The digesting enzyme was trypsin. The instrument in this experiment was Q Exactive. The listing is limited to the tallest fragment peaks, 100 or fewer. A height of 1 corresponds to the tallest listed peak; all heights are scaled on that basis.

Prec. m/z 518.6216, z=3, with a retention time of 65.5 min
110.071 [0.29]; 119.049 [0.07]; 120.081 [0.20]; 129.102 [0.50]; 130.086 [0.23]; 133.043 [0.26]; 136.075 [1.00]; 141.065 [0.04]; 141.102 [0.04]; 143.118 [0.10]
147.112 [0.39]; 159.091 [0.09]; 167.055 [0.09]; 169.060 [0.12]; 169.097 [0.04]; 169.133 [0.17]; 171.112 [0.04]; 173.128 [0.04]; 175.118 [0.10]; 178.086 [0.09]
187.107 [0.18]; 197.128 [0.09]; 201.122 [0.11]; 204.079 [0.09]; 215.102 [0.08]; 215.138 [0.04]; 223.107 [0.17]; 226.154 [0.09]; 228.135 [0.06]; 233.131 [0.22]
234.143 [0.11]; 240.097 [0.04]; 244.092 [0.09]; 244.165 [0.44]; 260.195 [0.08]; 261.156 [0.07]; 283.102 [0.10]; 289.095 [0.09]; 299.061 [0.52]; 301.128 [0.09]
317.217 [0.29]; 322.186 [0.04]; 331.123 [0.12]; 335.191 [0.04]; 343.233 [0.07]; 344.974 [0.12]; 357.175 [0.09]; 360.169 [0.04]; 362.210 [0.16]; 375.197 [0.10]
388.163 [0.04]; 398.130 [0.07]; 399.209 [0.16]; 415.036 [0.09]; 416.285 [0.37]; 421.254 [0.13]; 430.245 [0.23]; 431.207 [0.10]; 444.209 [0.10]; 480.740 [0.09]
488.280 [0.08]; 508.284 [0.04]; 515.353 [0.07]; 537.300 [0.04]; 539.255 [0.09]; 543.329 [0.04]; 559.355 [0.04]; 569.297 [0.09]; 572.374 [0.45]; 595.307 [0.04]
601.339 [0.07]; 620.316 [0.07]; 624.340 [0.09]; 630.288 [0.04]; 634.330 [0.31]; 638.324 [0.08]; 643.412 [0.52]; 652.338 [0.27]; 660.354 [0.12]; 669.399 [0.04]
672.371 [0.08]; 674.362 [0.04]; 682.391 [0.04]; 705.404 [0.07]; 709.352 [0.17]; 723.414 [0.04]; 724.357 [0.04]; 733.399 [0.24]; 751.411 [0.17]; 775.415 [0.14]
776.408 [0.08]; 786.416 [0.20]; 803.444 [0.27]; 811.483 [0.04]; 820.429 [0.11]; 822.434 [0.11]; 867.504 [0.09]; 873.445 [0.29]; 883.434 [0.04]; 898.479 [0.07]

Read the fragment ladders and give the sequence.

From precursor m/z 518.6216 and charge 3+, the neutral mass comes to 1552.843 Da.

Series: y; read from: C-terminus; start: water plus a proton (19.018):
y1 147.112: +128.094 = K
y2 260.195: +113.083 = L/I
y3 317.217: +57.022 = G
y4 416.285: +99.068 = V
y5 515.353: +99.068 = V
y6 572.374: +57.021 = G
y7 643.412: +71.038 = A
y8 803.444: +160.032 = C(+57.02)
From the last y ion to the intact peptide (MH+): 750.41 = a gap of unknown composition

b ladder as read from the N-terminus, with a proton (1.007) as the base:
b2 171.112: +170.105 = a gap consistent with A + V, or G + L/I
b4 421.254: +250.142 = a gap consistent with H + L/I
b5 508.284: +87.030 = S
b7 652.338: +144.054 = a gap consistent with G + S
b8 751.411: +99.073 = V

Putting the steps together: [gap 170.105][gap 250.142]S[gap 144.054]VC(+57.02)AGVVGLK. This is not a full sequence. L stands for leucine or isoleucine, which have the same mass.

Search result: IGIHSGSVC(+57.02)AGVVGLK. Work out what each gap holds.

170.105 Da is IG, whose residues add up to 170.106.
250.142 Da is IH, whose residues add up to 250.143.
144.054 Da is GS, whose residues add up to 144.053.
Total: 1552.840 Da calculated, 1552.843 Da from the precursor.

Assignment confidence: 99%
Annotated peaks: 110.071 -> imm H | 129.102 -> y1-H2O | 130.086 -> y1-NH3 | 133.043 -> imm C(cam) | 143.118 -> a2 | 147.112 -> y1 | 171.112 -> b2 | 228.135 -> AGV internal | 260.195 -> y2 | 289.095 -> C(+57.02)AG internal | 317.217 -> y3 | 388.163 -> VC(+57.02)AG internal | 416.285 -> y4 | 421.254 -> b4 | 508.284 -> b5 | 515.353 -> y5 | 572.374 -> y6 | 624.340 -> a7 | 634.330 -> b7-H2O | 643.412 -> y7 | 652.338 -> b7 | 723.414 -> a8 | 733.399 -> b8-H2O | 751.411 -> b8 | 786.416 -> y8-NH3 | 803.444 -> y8